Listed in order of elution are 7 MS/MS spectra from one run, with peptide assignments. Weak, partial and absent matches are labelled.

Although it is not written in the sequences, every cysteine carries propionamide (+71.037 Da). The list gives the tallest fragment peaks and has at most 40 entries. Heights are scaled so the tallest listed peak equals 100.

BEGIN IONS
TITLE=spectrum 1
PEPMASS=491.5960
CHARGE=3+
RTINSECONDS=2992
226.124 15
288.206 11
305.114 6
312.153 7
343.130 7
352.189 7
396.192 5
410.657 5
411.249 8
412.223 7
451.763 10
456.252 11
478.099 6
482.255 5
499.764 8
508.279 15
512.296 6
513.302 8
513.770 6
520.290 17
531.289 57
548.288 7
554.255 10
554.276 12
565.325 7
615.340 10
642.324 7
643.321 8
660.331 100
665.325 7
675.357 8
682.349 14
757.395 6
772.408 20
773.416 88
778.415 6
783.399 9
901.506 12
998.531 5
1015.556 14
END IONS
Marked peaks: 288.21 (y2) | 531.29 (y4) | 660.33 (y5) | 773.42 (y6) | 901.51 (y7) | 1015.56 (y8) | 508.28 (y8++) | 615.34 (y10++) | 642.32 (y5-H2O) | 998.53 (y8-NH3) | 499.76 (y8-NH3++) | 554.26 (b5-H2O) | 682.35 (b6-H2O)
Peptide call: QDTINKLENELR (prob. 99%)
Chemical formula: C61H105N19O23 | Calculated monoisotopic mass: 1471.7631 Da | Intensity explained: 61% | Precursor neutral mass: 1471.766 Da

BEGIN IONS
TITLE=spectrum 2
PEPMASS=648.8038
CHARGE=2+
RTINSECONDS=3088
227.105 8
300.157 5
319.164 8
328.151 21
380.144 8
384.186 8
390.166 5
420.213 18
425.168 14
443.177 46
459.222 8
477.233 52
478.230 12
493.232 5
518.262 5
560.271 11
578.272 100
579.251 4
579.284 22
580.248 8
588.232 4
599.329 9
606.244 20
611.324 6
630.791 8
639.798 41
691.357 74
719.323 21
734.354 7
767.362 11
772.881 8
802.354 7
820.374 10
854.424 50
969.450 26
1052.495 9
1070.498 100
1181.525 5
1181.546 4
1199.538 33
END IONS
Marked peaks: 319.16 (y3) | 420.21 (y4) | 477.23 (y5) | 578.27 (y6) | 691.36 (y7) | 854.42 (y8) | 969.45 (y9) | 1070.50 (y10) | 1199.54 (y11) | 227.11 (b2) | 328.15 (b3) | 443.18 (b4) | 606.24 (b5) | 719.32 (b6) | 820.37 (b7) | 459.22 (y5-H2O) | 560.27 (y6-H2O) | 1052.50 (y10-H2O) | 1181.53 (y11-H2O) | 425.17 (b4-H2O) | 588.23 (b5-H2O) | 802.35 (b7-H2O) | 300.16 (a3) | 639.80 (prec-H2O++) | 380.14 (internal TDY) | 493.23 (internal TDYL)
Peptide call: PETDYLTGTDGK (prob. 99%)
Chemical formula: C55H85N13O23 | Calculated monoisotopic mass: 1295.5881 Da | Intensity explained: 86% | Precursor neutral mass: 1295.593 Da

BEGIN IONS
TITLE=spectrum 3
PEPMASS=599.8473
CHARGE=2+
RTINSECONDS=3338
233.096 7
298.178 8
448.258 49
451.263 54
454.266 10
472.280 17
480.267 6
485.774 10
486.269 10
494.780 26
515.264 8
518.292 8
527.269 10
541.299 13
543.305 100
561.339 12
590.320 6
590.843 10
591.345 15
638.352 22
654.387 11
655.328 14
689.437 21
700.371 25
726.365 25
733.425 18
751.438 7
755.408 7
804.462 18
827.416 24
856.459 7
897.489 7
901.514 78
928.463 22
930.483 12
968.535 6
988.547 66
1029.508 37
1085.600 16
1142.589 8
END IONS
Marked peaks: 448.26 (y4) | 561.34 (y5) | 689.44 (y6) | 804.46 (y7) | 901.51 (y8) | 451.26 (y8++) | 988.55 (y9) | 494.78 (y9++) | 1085.60 (y10) | 543.31 (y10++) | 298.18 (b3) | 638.35 (b6) | 751.44 (b7) | 485.77 (y9-H2O++) | 486.27 (y9-NH3++) | 733.43 (b7-H2O) | 590.84 (prec-H2O++) | 454.27 (internal PDKL) | 591.35 (prec-H2O++ isotope)
Peptide call: LPSPDKLPGFK (prob. 99%)
Chemical formula: C57H91N13O15 | Calculated monoisotopic mass: 1197.6758 Da | Intensity explained: 66% | Precursor neutral mass: 1197.680 Da

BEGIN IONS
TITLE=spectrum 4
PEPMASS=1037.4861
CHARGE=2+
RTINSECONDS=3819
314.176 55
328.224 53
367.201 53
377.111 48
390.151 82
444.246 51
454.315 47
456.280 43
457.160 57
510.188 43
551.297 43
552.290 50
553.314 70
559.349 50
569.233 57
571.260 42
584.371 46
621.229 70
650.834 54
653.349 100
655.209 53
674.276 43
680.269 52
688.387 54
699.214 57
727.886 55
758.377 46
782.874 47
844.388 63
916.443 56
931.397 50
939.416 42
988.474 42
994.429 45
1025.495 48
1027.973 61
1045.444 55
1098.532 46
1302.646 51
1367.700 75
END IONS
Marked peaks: 551.30 (y4) | 390.15 (b3) | 621.23 (b6)
Peptide call: CSQSGSSPFQQTLTTFQR (prob. 45%)
Precursor neutral mass: 2072.958 Da

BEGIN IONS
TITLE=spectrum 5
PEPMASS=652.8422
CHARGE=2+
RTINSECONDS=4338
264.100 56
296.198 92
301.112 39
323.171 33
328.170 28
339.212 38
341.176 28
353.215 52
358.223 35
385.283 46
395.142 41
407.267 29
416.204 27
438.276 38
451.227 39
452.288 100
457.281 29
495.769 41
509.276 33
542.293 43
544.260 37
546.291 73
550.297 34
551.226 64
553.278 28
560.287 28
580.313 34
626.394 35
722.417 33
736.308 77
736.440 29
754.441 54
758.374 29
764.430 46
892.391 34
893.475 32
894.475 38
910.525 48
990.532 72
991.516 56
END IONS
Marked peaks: 264.10 (y2) | 395.14 (y3) | 551.23 (y5) | 736.31 (y7) | 892.39 (y9) | 626.39 (b7) | 754.44 (b8) | 910.53 (b10) | 296.20 (b3-H2O) | 452.29 (b5-H2O) | 736.44 (b8-H2O)
Peptide call: ITVVGVGQVGMAC (prob. 99%)
Chemical formula: C55H97N15O17S2 | Calculated monoisotopic mass: 1303.6628 Da | Intensity explained: 36% | Precursor neutral mass: 1303.670 Da

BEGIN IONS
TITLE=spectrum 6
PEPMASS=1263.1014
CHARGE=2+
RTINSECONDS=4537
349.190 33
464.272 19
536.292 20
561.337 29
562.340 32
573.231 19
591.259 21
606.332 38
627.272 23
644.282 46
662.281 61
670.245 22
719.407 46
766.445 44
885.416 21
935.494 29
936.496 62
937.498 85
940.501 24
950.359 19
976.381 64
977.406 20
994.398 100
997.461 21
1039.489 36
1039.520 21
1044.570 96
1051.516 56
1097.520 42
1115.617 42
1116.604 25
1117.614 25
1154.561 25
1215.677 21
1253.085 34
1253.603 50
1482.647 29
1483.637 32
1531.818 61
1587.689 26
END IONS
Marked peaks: 606.33 (y5) | 719.41 (y6) | 1044.57 (y9) | 1115.62 (y10) | 1531.82 (y14) | 662.28 (b7) | 994.40 (b10) | 573.23 (b6-H2O) | 644.28 (b7-H2O) | 976.38 (b10-H2O)
Peptide call: GDVMSTACGTPGYVAPEVLAQKPY (prob. 90%)
Chemical formula: C111H173N27O36S2 | Calculated monoisotopic mass: 2524.1978 Da | Intensity explained: 38% | Precursor neutral mass: 2524.188 Da

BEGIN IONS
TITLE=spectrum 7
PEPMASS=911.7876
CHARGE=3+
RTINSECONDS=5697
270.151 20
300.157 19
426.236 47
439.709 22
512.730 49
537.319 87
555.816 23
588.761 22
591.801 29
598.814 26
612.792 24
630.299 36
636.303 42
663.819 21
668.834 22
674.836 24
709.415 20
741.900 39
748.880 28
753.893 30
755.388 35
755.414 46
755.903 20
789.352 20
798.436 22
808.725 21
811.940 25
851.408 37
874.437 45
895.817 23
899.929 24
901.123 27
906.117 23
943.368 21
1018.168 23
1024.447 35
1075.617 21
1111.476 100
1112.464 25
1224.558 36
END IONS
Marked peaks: 636.30 (y5) | 1024.45 (y8) | 512.73 (y8++) | 1111.48 (y9) | 1224.56 (y10) | 612.79 (y10++) | 874.44 (y15++) | 591.80 (b12++) | 755.39 (b15++) | 811.94 (b16++) | 906.12 (prec-NH3+++) | 300.16 (internal GLE)
Peptide call: ISN[+0.9840]GGLEEGKPVDLVLSCVDNFEAR (prob. 75%)
Precursor neutral mass: 2732.341 Da

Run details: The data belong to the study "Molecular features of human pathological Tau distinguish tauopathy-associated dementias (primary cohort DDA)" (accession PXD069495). The sample was obtained from Homo sapiens. Conditions of this sample: material: cerebral cortex; clinical group: Alzheimer disease; extract: sarkosyl-insoluble fraction. Enzyme: trypsin. The spectra were recorded on timsTOF Pro.